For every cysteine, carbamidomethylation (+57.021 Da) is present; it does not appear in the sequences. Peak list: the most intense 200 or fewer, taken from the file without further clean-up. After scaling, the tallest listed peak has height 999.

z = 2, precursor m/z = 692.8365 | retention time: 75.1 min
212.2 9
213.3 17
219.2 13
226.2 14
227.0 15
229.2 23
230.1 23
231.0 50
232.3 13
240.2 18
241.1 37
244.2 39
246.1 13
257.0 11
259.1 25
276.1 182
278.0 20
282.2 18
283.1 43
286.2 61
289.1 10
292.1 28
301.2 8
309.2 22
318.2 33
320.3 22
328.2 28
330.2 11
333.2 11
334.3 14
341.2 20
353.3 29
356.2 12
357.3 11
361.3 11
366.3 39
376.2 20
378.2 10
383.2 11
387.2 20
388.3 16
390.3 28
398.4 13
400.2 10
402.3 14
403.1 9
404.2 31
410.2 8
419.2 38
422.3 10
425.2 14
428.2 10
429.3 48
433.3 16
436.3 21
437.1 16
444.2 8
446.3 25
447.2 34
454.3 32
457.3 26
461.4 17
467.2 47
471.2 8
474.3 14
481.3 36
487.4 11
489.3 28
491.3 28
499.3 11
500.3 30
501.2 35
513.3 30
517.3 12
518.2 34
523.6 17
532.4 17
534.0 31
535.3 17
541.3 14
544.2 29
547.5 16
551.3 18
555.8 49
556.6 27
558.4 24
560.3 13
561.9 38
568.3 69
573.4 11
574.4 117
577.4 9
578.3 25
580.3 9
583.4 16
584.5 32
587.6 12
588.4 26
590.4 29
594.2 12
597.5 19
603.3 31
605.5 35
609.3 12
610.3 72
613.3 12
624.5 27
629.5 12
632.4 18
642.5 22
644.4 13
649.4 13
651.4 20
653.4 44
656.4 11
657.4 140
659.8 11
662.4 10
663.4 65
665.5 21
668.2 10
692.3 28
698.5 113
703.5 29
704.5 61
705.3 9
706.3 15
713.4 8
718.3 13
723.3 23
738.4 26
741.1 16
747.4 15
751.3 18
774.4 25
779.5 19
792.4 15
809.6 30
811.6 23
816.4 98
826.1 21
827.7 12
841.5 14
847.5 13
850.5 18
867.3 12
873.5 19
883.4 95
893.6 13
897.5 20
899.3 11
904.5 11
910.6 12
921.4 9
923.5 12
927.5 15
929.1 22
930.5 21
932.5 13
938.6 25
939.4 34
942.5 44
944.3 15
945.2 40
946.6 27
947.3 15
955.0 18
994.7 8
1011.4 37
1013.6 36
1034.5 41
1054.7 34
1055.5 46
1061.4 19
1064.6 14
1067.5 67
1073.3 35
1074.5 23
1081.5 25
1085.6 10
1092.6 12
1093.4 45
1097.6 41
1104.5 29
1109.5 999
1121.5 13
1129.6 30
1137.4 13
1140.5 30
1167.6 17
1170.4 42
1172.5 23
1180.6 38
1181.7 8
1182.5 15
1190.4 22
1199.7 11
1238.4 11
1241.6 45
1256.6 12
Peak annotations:
318.2  y3
447.2  y4
610.3  y5
723.3  y6
883.4  y7
1109.5  y9
276.1  b2
1067.5  b8
244.2  y2-NH3
429.3  y4-H2O
259.1  b2-NH3
Assignment: FKPECLYEGNK [0.99]
Mass error: +6.6 ppm; Bonds covered: 6 of 10; Observed mass: 1383.658 Da; Order taken from the database: F1-K2, P3-E4, G9-K11

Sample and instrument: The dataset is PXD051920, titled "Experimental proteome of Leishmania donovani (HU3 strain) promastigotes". In terms of species, the sample is from Leishmania donovani. The digestion used trypsin. What were the spectra measured on? LTQ Orbitrap Velos. Expect fragment mass errors of up to 0.5 m/z.